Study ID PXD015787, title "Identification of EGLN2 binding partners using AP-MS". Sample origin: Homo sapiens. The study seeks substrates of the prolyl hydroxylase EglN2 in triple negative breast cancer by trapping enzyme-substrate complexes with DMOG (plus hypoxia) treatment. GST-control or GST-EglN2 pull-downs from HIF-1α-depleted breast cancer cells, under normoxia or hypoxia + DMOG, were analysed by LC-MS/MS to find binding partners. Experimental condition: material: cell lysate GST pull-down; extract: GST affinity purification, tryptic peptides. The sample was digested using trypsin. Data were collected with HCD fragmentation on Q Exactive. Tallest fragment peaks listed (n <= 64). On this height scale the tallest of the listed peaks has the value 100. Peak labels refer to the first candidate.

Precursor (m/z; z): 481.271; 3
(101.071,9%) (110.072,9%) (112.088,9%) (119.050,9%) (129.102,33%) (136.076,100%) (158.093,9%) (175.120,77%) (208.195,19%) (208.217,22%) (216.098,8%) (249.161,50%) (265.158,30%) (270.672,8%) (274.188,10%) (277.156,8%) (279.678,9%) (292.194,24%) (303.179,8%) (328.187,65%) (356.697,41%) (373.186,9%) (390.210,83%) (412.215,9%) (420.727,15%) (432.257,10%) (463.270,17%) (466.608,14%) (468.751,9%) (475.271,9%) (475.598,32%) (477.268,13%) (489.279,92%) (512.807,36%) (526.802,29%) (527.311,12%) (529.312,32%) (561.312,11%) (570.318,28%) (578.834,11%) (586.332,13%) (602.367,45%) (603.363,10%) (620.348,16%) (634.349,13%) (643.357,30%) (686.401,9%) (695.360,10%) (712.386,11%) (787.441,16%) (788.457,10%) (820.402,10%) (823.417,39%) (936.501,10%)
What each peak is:
- 175.12: y1+
- 303.18: y2+
- 390.21: y3+
- 489.28: y4+
- 602.37: y5+
- 787.44: y7+
- 586.33: y10++
- 270.67: b5++
- 328.19: b6++
- 712.39: b7+
- 356.70: b7++
- 420.73: b8++
- 477.27: b9++
- 526.80: b10++
- 570.32: b11++
- 634.35: b12++
- 158.09: y1-NH3+
- 373.19: y3-NH3+
- 695.36: b7-NH3+
- 823.42: b8-NH3+
- 412.22: b8-NH3++
- 936.50: b9-NH3+
- 468.75: b9-NH3++
- 561.31: b11-H2O++
- 475.27: prec-H2O+++
- 475.60: prec-NH3+++
- 216.10: int. SQ
- 101.07: imm(Q)
- 112.09: imm(R-NH3)
Proposed peptide: GGRLRDGQLVSQR (99%)
Elemental formula: C58H104N24O19; Monoisotopic mass: 1440.7910 Da; Intensity explained: 58%; Source protein: Prolyl hydroxylase EGLN2 (EGLN2, Q96KS0); Protein's organism: Homo sapiens; Observed mass: 1440.791 Da